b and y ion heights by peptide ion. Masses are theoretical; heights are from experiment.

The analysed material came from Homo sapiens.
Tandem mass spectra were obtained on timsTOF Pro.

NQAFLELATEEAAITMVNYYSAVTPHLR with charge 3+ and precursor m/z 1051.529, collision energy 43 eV
<pre>
{243.1088, 66} = b_2
{314.1459, 100} = b_3
{461.2143, 42} = b_4
{522.3147, 35} = y_4
{574.2984, 66} = b_5
{623.3624, 47} = y_5
{660.8384, 58} = y_11^2
{703.3409, 80} = b_6
{722.4308, 92} = y_6
{775.8928, 73} = y_13^2
{793.4679, 54} = y_7
{816.4250, 37} = b_7
{826.4167, 35} = y_14^2
{880.4999, 24} = y_8
{887.4622, 38} = b_8
{1043.5632, 21} = y_9
{1133.5623, 91} = y_20^2
{1206.6266, 49} = y_10
{1290.1442, 60} = y_23^2
{1317.6321, 66} = b_12
{1346.6862, 27} = y_24^2
{1419.7379, 7} = y_12
{1420.2203, 14} = y_25^2
</pre>

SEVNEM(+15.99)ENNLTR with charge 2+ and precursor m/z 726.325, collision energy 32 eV
<pre>
{559.2358, 86} = b_5
{617.3365, 64} = y_5
{706.2712, 71} = b_6
{1136.5001, 59} = y_9
{1235.5685, 100} = y_10
</pre>

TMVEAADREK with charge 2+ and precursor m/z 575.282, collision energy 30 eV
<pre>
{332.1638, 70} = b_3
{618.3206, 50} = y_5
{689.3577, 100} = y_6
{818.4003, 48} = y_7
{917.4687, 43} = y_8
</pre>

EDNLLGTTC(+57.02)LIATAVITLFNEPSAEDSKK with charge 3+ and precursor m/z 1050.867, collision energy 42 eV
<pre>
{275.2078, 32} = y_2
{359.1198, 76} = b_3
{472.2038, 100} = b_4
{585.2878, 41} = b_5
{642.3093, 81} = b_6
{743.3570, 47} = b_7
{844.4047, 33} = b_8
{925.4807, 71} = y_17^2
{1154.0986, 82} = y_21^2
{1204.6226, 69} = y_22^2
{1255.1464, 70} = y_23^2
{1283.6571, 39} = y_24^2
</pre>

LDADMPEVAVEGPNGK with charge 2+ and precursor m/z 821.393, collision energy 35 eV
<pre>
{229.1183, 46} = b_2
{300.1554, 75} = b_3
{318.1772, 46} = y_3
{415.1823, 71} = b_4
{415.2299, 7} = y_4
{472.2514, 76} = y_5
{546.2228, 56} = b_5
{601.2940, 62} = y_6
{643.2756, 53} = b_6
{700.3624, 100} = y_7
{771.3995, 48} = y_8
{870.4680, 37} = y_9
{999.5106, 78} = y_10
{1096.5634, 51} = y_11
{1170.5347, 22} = b_11
{1227.6038, 49} = y_12
</pre>

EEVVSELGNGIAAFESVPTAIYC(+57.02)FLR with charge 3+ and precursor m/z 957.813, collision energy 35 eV
<pre>
{358.1609, 64} = b_3
{570.7972, 96} = y_9^2
{595.3021, 64} = y_4
{673.3039, 31} = b_6
{728.3687, 16} = y_12^2
{758.3654, 66} = y_5
{786.3880, 47} = b_7
{871.4495, 49} = y_6
{957.4524, 100} = b_9
{1127.5579, 66} = b_11
{1140.5870, 82} = y_9
{1269.6321, 45} = b_13
</pre>

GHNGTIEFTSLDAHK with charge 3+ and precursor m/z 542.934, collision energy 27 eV
<pre>
{284.1717, 44} = y_2
{292.1635, 71} = y_5^2
{355.1668, 98} = b_7^2
{355.2088, 21} = y_3
{467.1997, 100} = b_5
{524.2589, 93} = y_9^2
{580.2838, 23} = b_6
{670.3519, 21} = y_6
{709.3264, 67} = b_7
{771.3995, 46} = y_7
{856.3948, 78} = b_8
{957.4424, 40} = b_9
{1047.5105, 44} = y_9
{1160.5946, 54} = y_10
</pre>

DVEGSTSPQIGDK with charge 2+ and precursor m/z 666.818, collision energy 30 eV
<pre>
{215.1026, 55} = b_2
{262.1397, 19} = y_2
{319.1612, 70} = y_3
{344.1452, 41} = b_3
{401.1667, 25} = b_4
{432.2453, 34} = y_4
{488.1987, 43} = b_5
{560.3038, 7} = y_5
{589.2464, 18} = b_6
{657.3566, 68} = y_6
{676.2784, 56} = b_7
{744.3887, 70} = y_7
{845.4363, 100} = y_8
{901.3898, 12} = b_9
{932.4683, 48} = y_9
{989.4898, 76} = y_10
{1014.4738, 21} = b_10
{1118.5323, 39} = y_11
</pre>